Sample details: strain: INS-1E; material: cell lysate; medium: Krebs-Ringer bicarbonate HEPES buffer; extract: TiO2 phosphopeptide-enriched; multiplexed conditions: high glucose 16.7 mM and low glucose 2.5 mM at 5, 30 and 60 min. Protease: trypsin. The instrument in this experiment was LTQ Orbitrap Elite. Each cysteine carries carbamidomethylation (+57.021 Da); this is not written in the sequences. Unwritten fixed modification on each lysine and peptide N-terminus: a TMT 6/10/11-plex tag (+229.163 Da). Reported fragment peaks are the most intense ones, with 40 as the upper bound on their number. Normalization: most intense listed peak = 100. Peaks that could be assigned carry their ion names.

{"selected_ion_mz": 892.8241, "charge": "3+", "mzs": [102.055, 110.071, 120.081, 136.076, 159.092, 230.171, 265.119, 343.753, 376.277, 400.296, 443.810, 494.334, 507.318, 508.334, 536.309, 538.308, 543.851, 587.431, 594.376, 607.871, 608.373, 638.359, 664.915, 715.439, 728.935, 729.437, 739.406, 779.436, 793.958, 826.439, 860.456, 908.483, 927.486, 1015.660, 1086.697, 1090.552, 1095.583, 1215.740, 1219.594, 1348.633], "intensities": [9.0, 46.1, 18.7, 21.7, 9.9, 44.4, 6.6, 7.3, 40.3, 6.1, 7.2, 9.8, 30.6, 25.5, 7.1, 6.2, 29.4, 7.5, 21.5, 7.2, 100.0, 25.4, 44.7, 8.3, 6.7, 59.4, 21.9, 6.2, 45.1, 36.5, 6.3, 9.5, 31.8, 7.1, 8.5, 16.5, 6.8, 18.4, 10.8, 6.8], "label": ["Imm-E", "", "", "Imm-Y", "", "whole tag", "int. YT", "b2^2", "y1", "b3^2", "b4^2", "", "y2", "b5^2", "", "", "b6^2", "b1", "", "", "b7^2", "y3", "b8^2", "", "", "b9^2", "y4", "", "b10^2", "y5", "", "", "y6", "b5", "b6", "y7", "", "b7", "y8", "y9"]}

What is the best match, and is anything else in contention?
KVISEAELEEYTSTMMK (prob. 99%)

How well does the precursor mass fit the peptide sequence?
Theory gives m/z 892.8196; the error is then +5.0 ppm.

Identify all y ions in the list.
y1, y2, y3, y4, y5, y6, y7, y8 and y9.